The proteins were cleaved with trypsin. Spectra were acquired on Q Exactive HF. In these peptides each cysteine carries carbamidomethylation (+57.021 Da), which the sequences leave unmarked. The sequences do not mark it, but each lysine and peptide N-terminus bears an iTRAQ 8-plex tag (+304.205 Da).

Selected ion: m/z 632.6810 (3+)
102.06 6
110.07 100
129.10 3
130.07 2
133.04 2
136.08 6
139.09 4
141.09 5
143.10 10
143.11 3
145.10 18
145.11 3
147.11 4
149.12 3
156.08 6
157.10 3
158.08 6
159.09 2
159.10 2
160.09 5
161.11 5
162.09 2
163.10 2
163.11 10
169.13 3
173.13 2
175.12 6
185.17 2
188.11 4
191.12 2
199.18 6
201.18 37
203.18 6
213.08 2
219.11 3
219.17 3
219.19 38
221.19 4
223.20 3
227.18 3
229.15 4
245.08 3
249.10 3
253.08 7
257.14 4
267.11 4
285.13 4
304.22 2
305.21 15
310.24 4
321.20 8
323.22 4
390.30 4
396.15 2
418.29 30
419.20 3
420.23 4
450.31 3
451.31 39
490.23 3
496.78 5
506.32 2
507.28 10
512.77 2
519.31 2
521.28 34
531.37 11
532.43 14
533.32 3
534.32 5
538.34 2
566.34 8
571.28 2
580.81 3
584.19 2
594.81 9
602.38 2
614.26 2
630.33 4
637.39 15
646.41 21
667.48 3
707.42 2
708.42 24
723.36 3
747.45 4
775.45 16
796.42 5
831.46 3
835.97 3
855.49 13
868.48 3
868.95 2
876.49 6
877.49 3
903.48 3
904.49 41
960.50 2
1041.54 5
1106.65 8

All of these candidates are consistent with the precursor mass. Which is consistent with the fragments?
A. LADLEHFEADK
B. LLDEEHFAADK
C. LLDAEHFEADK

B
A count of matched b and y ions gives 6 for A, 16 for B and 8 for C.

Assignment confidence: high
Fragment ions: 451.31 (y1), 566.34 (y2), 637.39 (y3), 708.42 (y4), 855.49 (y5), 496.78 (y6++), 418.29 (b1), 531.37 (b2), 646.41 (b3), 775.45 (b4), 904.49 (b5), 1041.54 (b6), 521.28 (b6++), 594.81 (b7++), 630.33 (b8++), 723.36 (b10++), 390.30 (a1), 747.45 (a4), 876.49 (a5), 191.12 (FA-CO internal), 219.11 (FA internal), 245.08 (DE internal), 249.10 (EH-H2O internal), 257.14 (HF-CO internal), 267.11 (EH internal), 285.13 (HF internal), 102.06 (imm E), 110.07 (imm H), 305.21 (intact tag)